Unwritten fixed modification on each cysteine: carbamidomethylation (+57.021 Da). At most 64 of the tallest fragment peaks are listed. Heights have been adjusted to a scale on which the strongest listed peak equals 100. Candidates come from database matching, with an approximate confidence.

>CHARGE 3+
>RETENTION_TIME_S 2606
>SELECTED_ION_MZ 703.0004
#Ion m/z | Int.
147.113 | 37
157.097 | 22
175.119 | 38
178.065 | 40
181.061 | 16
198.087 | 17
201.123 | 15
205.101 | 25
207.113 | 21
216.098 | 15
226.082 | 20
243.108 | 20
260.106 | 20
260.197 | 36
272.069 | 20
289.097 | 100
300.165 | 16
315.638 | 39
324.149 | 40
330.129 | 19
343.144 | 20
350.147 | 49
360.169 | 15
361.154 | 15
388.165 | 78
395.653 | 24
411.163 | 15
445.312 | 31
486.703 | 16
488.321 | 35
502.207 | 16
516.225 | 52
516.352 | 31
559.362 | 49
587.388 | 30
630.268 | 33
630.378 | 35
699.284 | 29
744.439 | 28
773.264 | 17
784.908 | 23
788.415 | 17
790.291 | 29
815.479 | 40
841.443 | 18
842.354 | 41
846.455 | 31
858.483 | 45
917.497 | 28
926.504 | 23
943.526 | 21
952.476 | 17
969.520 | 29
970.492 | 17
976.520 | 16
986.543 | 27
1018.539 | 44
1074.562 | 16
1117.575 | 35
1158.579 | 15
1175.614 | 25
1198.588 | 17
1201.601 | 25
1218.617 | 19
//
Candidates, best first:
1. CQVQNCVTMQNNAAGK(carb)LK 90%
Modifications: carbamylation on K16 | Chemical formula: C83H143N29O29S3 | Calculated mass: 2105.9769 Da | Precursor error: +1.2 ppm | Bond coverage: 14 of 17 | Observed mass: 2105.979 Da | Residues the ladder does not order: C1-Q2, N12-A13, G15-K16
Peak identities: {"y1": 147.113, "y2": 260.197, "y4": 488.321, "y5": 559.362, "y7": 744.439, "y8": 858.483, "y9": 986.543, "y10": 1117.575, "y11": 1218.617, "b2": 289.097, "b3": 388.165, "b4": 516.225, "b5": 630.268, "b6": 790.291, "y8-NH3": 841.443, "y9-NH3": 969.520, "y11-NH3": 1201.601, "b2-NH3": 272.069, "b6-NH3": 773.264, "a3": 360.169, "internal VT": 201.123, "internal QN": 243.108, "internal CV": 260.106, "internal AGK(carb)": 300.165, "internal CVT-H2O": 343.144, "internal CVT": 361.154, "internal VQNC": 502.207}

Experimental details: The sample was sourced from Dreissena polymorpha. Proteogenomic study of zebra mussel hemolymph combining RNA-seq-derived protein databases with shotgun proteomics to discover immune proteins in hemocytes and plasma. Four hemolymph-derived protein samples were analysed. The peptides result from digestion with trypsin. Spectrometer: Q Exactive.